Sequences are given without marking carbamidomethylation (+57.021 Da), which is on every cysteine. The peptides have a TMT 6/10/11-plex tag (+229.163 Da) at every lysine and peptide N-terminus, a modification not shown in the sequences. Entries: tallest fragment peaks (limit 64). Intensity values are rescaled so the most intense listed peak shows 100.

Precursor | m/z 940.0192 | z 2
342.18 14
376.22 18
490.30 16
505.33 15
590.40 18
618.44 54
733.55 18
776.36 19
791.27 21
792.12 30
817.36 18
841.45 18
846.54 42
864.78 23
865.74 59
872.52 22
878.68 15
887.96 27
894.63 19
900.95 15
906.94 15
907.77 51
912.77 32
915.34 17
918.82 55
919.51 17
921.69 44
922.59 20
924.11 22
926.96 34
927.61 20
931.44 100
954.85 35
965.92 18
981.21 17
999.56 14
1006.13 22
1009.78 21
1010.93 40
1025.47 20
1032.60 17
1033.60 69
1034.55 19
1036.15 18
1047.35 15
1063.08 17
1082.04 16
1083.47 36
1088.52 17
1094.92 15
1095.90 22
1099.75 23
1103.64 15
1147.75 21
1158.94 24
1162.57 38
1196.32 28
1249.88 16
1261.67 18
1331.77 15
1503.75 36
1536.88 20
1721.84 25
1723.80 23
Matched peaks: y1+ at 376.22, y2+ at 505.33, y6+ at 919.51, y7+ at 1033.60, y8+ at 1162.57, y9+ at 1261.67, y11+ at 1536.88, b2+ at 490.30, b3+ at 618.44, b5+ at 846.54, b7+ at 1088.52, b11+ at 1503.75, a3+ at 590.40, p-H2O++ at 931.44, y7+ M+1 at 1034.55
Peptide matches:
- LFQVENQSAQEK, probability 99%
Modifications: only the fixed ones | Calculated mass: 1878.0253 Da | Precursor mass error: -0.8 ppm | Bonds covered: 9 of 11 | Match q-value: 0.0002 | Protein match: Microtubule-actin cross-linking factor 1, isoforms 1/2/3/4/5 (MACF1, Q9UPN3) | Location: 2819-2830 | Species: Homo sapiens | Observed mass: 1878.024 Da

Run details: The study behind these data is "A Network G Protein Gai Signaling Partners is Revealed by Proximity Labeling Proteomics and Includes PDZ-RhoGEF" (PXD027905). Organism(s): Homo sapiens. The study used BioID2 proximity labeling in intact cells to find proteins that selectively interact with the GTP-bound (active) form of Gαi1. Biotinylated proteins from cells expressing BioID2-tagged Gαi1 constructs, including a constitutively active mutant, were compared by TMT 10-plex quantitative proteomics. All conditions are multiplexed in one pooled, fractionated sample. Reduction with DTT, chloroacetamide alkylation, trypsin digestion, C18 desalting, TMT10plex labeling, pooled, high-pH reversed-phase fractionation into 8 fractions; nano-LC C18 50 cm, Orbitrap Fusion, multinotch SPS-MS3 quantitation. Proteolytic enzyme: trypsin. Mass spectrometer: Orbitrap Fusion. Fragmentation method: CID. MS2 resolution: low (0.5 m/z tolerance).